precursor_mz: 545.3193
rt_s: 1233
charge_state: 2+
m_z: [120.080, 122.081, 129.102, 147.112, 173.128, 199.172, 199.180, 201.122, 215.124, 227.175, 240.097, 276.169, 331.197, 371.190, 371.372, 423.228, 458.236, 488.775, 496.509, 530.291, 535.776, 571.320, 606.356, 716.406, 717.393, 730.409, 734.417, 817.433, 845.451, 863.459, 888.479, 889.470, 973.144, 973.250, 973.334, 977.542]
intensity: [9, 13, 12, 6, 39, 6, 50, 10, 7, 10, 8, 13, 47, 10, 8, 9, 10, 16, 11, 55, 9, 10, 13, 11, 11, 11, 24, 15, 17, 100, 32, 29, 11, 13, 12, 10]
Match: LLEQFKPSK (prob. 99%)
Elemental formula: C51H84N12O14 | Calculated monoisotopic mass: 1088.6230 Da | Mass error: +1.0 ppm | Share of listed intensity explained: 53% | Organism: Spironucleus salmonicida | Neutral mass: 1088.624 Da
Fragment matches:
- y1, 147.112
- y3, 331.197
- y5, 606.356
- y6, 734.417
- y7, 863.459
- y8^2+, 488.775
- b2, 227.175
- y1-H2O, 129.102
- y6-H2O, 716.406
- y6-NH3, 717.393
- y7-H2O, 845.451
- y7-H2O^2+, 423.228
- a2, 199.180
- int(FK), 276.169
- int(LEQ), 371.190
- immonium F, 120.080

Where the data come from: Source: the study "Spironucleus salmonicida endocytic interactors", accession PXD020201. Source species: Spironucleus salmonicida. The sample: extract: native anti-HA co-immunoprecipitation eluate. Digest: trypsin. Instrument used: Orbitrap Fusion Lumos.